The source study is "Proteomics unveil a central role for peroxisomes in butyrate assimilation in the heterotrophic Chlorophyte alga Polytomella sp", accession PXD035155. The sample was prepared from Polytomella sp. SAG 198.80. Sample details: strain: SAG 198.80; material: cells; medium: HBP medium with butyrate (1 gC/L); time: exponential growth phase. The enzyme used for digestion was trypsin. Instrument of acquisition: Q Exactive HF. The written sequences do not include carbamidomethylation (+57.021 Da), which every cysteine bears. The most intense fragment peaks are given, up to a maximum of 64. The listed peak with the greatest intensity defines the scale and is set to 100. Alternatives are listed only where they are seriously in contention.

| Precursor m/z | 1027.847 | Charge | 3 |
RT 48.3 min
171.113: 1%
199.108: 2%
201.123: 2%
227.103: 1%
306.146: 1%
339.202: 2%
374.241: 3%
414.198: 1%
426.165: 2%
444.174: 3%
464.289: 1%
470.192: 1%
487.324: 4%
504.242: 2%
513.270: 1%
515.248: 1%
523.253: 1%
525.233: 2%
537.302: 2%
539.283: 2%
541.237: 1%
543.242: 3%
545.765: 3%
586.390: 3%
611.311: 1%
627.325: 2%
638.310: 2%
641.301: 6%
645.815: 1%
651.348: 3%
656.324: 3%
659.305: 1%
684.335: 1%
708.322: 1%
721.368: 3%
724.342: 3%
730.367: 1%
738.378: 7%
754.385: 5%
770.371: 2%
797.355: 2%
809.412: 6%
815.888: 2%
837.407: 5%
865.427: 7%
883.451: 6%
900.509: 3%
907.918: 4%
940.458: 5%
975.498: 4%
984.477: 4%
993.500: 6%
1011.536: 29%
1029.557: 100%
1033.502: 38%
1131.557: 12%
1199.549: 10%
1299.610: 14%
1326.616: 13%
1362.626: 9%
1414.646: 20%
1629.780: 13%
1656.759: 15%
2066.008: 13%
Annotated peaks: y18++ at 1033.502; y9+ at 1011.536; y12+ at 1414.646; y14+ at 1656.759; y11+ at 1299.610; y18+ at 2066.008; y20++ at 1131.557; y9-H2O+ at 993.500; y5+ at 641.301; y6+ at 754.385; int(PLQAE) at 539.283; y4+ at 504.242; int(PLQ) at 339.202
Shortlist:
* TAANSIYVPVPLQAEIDCQSGILHAEER: 90%
Formula: C133H213N37O45S
Theoretical neutral mass: 3080.5237 Da
Explained intensity: 38%
Cleavages seen: 9 of 27
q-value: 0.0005
Neutral mass: 3080.519 Da
Residues the ladder does not order: T1-V8, P9-V10, P11-A14, E15-I16, C18-Q19, S20-I22, A25-R28
Likely co-fragmented peptide: DLPTPEAGDAVVVHDAGAYGMAMASNYNLK (3+, m/z 1026.49): y3+ at 374.241; y4+ at 537.302; y5+ at 651.348; y6+ at 738.378; y7+ at 809.412; y8+ at 940.458; y11+ at 1199.549; y12+ at 1362.626